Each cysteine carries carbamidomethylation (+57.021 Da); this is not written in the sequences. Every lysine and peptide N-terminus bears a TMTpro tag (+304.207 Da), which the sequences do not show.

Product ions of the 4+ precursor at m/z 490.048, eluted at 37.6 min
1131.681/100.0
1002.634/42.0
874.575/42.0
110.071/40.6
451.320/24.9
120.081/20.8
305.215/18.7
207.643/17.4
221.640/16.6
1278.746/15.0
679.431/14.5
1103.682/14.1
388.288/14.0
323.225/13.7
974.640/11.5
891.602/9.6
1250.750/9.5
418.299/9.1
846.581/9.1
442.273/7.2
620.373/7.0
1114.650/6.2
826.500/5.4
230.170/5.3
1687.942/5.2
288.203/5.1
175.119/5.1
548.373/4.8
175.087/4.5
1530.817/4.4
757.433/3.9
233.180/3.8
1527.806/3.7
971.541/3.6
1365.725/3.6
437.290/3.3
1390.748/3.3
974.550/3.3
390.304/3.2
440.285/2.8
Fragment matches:
mz,ion
110.071,immonium H
120.081,immonium F
221.640,b1²⁺
305.215,intact tag
442.273,b1
451.320,y1
679.431,y3
826.500,y4
846.581,a2
874.575,b2
974.640,a3
1002.634,b3
1103.682,a4
1114.650,b4-NH3
1131.681,b4
1250.750,a5
1278.746,b5
Shortlist:
1. HKQEFLDK [99%]
PTMs: only the fixed ones
Theoretical neutral mass: 1956.1614 Da
Explained intensity: 74%
Backbone bonds with an ion: 6 of 7
Measured neutral mass: 1956.163 Da
Residues whose order the peaks leave open: L6-D7

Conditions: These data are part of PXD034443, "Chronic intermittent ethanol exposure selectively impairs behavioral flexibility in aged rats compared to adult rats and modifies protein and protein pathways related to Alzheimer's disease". Biological source: Rattus norvegicus. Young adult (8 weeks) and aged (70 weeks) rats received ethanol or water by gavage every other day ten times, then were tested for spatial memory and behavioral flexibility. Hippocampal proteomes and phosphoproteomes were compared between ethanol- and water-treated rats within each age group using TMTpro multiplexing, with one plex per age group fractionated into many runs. Conditions of this sample: material: hippocampus; time: aged (70 weeks old at start); tmt mix: ethanol gavage and water gavage rats; fraction: 8. The proteins had been digested by trypsin. Mass spectrometer used: Q Exactive HF.